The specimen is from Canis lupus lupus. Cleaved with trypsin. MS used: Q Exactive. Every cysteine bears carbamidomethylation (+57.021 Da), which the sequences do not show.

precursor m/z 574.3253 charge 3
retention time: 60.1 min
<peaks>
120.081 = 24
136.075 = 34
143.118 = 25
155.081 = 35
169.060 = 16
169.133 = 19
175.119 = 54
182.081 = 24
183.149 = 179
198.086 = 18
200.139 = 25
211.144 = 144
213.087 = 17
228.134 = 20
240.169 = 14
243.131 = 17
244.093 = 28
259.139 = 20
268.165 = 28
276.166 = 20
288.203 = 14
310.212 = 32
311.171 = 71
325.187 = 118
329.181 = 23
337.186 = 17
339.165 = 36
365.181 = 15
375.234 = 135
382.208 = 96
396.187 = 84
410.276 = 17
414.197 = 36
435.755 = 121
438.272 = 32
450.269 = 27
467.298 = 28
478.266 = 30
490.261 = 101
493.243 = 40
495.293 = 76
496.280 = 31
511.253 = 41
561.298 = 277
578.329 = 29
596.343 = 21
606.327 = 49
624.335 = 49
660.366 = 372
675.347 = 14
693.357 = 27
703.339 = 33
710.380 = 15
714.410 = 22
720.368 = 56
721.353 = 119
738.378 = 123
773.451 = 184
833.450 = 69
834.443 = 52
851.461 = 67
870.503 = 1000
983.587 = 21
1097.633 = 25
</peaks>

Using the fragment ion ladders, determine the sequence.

Precursor record: m/z 574.3253 | charge 3+ | neutral mass 1719.954 Da.

In the y series, reading runs from the C-terminus and begins at water plus a proton (19.018):
y1 175.119: +156.101 = R
y2 276.166: +101.047 = T
y3 375.234: +99.068 = V
y4 490.261: +115.027 = D
y5 561.298: +71.037 = A
y6 660.366: +99.068 = V
y7 773.451: +113.085 = L/I
y8 870.503: +97.052 = P
y9 983.587: +113.084 = L/I
y10 1097.633: +114.046 = N
Remainder from the last y ion to MH+: 623.33 = a stretch of undetermined residues

Take a proton (1.007) as the start and read the b series from the N-terminus:
b 244.093: +243.086 = a gap that fits D + Q, or E + N, or G + W (order open)
b 414.197: +170.104 = a gap that fits A + V, or G + L/I (order open)
b 511.253: +97.056 = P
b 624.335: +113.082 = L/I
b 738.378: +114.043 = N
b 851.461: +113.083 = L/I

Partial sequence: [243.086 Da][170.104 Da]PLNLPLVADVTR. Mass does not tell L from I, so L stands for either.

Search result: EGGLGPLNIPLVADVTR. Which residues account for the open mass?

- EGG: calculated 243.086, observed 243.086
- LG: calculated 170.106, observed 170.104
The whole peptide comes to 1719.952 Da, against 1719.954 measured.

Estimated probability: 99%
Matched peaks: GP internal = 155.081, b2-H2O = 169.060, y1 = 175.119, PL-CO internal = 183.149, LN-CO internal = 200.139, PL internal = 211.144, LN internal = 228.134, b3 = 244.093, y2-NH3 = 259.139, LGP internal = 268.165, y2 = 276.166, PLV internal = 310.212, PLN internal = 325.187, b4-H2O = 339.165, y3 = 375.234, GPLN internal = 382.208, b5-H2O = 396.187, b5 = 414.197, y8^2+ = 435.755, PLNI internal = 438.272, y4 = 490.261, b6-H2O = 493.243, PLVAD internal = 496.280, b6 = 511.253, y5 = 561.298, a7 = 596.343, b7-H2O = 606.327, b7 = 624.335, y6 = 660.366, a8 = 710.380, b8-H2O = 720.368, b8-NH3 = 721.353, b8 = 738.378, y7 = 773.451, b9-H2O = 833.450, b9 = 851.461, y8 = 870.503, y9 = 983.587, y10 = 1097.633